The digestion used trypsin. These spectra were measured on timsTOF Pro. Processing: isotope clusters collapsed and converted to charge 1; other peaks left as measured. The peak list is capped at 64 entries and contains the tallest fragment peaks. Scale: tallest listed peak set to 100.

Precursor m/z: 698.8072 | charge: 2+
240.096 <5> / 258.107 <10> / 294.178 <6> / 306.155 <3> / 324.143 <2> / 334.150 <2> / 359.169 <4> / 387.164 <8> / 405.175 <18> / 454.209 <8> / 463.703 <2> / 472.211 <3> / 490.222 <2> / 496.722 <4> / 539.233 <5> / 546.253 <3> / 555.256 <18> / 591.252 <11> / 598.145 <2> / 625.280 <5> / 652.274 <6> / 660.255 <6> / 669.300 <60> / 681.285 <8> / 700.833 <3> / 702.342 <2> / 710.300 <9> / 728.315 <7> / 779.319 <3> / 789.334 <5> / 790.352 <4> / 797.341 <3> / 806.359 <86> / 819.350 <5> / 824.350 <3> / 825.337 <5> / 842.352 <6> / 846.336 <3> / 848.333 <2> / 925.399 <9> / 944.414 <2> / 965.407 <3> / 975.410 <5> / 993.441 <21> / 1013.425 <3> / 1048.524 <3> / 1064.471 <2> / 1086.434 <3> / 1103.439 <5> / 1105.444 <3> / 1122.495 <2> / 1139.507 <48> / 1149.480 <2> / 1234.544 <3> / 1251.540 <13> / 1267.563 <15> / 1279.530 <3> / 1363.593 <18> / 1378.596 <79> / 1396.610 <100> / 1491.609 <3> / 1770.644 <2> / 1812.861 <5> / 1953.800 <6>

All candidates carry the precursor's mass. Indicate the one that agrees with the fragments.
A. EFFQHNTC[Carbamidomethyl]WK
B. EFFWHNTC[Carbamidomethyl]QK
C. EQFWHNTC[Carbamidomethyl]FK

C = EQFWHNTC[Carbamidomethyl]FK. Matched b and y fragment ions: 1 for A, 1 for B and 15 for C.

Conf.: confident
Ion assignments: 1396.610 -> prec, 806.359 -> y6, 669.300 -> y5, 1139.507 -> y8, 555.256 -> y4, 405.175 -> b3, 1267.563 -> y9, 591.252 -> b4, 258.107 -> b2, 925.399 -> b7-H2O, 710.300 -> b5-H2O, 454.209 -> y3, 387.164 -> b3-H2O, 728.315 -> b5, 294.178 -> y2, 652.274 -> y5-NH3, 842.352 -> b6, 789.334 -> y6-NH3, 1103.439 -> b8, 975.410 -> y7-NH3, 625.280 -> y9-H2O^2+, 825.337 -> b6-NH3, 539.233 -> int(WHNT), 240.096 -> b2-H2O, 496.722 -> y7^2+, 472.211 -> b7^2+, 824.350 -> b6-H2O, 324.143 -> int(WH), 1122.495 -> y8-NH3